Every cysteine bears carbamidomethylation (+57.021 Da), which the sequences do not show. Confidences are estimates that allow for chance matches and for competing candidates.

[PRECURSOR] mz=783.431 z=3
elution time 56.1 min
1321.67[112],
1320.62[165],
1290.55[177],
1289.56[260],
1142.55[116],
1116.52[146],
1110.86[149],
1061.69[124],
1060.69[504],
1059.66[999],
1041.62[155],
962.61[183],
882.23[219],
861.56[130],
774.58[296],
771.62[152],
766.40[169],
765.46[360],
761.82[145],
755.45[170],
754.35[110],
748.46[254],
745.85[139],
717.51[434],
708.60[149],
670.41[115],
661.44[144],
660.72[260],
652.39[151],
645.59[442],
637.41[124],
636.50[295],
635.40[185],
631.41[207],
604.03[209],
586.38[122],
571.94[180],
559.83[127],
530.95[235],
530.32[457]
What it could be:
- TKNEPASADDFLPTLIYIVLK (0.90)
Mods: none | Elemental formula: C109H174N24O33 | Theoretical neutral mass: 2347.2675 Da | Explained intensity: 47% | Bonds covered: 6 of 20 | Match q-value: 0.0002 | Stretches of unproven order: T1-D10, F11-L12, Y17-K21
Annotation: {"y5": 635.40, "y6": 748.46, "y7": 861.56, "y8": 962.61, "y9": 1059.66, "y9++": 530.32, "y11++": 660.72, "b12": 1289.56, "b12++": 645.59, "y9-H2O": 1041.62, "b12-H2O++": 636.50, "y9 iso1": 1060.69, "b12 iso1": 1290.55}

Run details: Sample conditions: run type: standard; material: synthetic tryptic peptide pool. Mass spectrometer Orbitrap Fusion ETD, fragmentation CID. Low-resolution MS/MS; allow 0.5 m/z on fragment masses. The sample consists of synthetic peptides.